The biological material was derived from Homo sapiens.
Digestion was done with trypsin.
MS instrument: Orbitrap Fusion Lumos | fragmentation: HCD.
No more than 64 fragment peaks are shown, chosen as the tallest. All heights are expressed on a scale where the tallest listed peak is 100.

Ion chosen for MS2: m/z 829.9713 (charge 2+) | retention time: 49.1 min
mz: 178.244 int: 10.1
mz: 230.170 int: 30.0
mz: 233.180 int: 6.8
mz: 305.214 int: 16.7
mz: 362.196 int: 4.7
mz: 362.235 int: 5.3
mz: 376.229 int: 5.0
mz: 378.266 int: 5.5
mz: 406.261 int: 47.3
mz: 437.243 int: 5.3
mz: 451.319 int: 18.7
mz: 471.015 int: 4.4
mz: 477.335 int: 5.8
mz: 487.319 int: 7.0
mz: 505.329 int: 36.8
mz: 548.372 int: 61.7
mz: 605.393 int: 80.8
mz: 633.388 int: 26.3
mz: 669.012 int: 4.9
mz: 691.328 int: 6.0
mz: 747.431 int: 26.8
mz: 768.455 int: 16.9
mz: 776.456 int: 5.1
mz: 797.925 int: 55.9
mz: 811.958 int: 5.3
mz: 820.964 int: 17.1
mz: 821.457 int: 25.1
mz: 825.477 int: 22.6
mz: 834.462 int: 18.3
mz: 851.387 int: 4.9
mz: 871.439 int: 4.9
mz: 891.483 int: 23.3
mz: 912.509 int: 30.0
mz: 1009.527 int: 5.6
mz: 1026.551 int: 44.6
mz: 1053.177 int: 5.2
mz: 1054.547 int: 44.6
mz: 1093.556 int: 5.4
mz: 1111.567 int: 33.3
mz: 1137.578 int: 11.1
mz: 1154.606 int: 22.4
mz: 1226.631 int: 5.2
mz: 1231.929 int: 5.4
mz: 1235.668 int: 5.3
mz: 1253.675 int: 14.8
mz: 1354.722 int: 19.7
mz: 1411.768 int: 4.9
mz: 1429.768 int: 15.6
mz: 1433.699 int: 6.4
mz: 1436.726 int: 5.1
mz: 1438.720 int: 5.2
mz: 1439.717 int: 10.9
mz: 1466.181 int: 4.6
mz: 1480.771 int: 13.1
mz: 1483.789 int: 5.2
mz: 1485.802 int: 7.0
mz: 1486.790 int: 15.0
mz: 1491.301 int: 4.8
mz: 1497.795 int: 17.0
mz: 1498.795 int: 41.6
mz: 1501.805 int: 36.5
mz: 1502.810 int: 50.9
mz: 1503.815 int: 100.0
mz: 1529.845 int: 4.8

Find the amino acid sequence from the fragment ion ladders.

At charge 2+, a precursor m/z of 829.9713 gives a neutral mass of 1657.928 Da.

The y ladder begins at 19.018 (water plus a proton) and is read from the C-terminus:
y1 451.319: +432.301 = K(+304.21)
y2 548.372: +97.053 = P
y3 605.393: +57.021 = G
y4 768.455: +163.062 = Y
y5 825.477: +57.022 = G
y6 912.509: +87.032 = S
y7 1026.551: +114.042 = N
y8 1154.606: +128.055 = Q
y9 1253.675: +99.069 = V
Intact peptide (MH+) less the final y ion: 405.26 = T with the terminal +304.21

b-ion ladder, read starting at the N-terminus, from a single proton (1.007):
b1 406.261: +405.254 = T with the terminal +304.21
b2 505.329: +99.068 = V
b3 633.388: +128.059 = Q
b4 747.431: +114.043 = N
b5 834.462: +87.031 = S
b6 891.483: +57.021 = G
b7 1054.547: +163.064 = Y
b8 1111.567: +57.020 = G
End of the b ladder to MH+ - H2O: 529.36 = a gap that may be K(+304.21) + P (this step gives no order)

The matched peptide reads [TMTpro]-TVQNSGYGPK[TMTpro] and has a calculated mass of 1657.928 Da.

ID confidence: very strong, 99%
Fragment matches:
451.319: y1
548.372: y2
605.393: y3
768.455: y4
825.477: y5
912.509: y6
1026.551: y7
1154.606: y8
1253.675: y9
406.261: b1
505.329: b2
633.388: b3
747.431: b4
834.462: b5
891.483: b6
1054.547: b7
1111.567: b8
1009.527: y7-NH3
1137.578: y8-NH3
1235.668: y9-H2O
487.319: b2-H2O
1093.556: b8-H2O
378.266: a1
477.335: a2
820.964: p-H2O^2
821.457: p-NH3^2
305.214: intact tag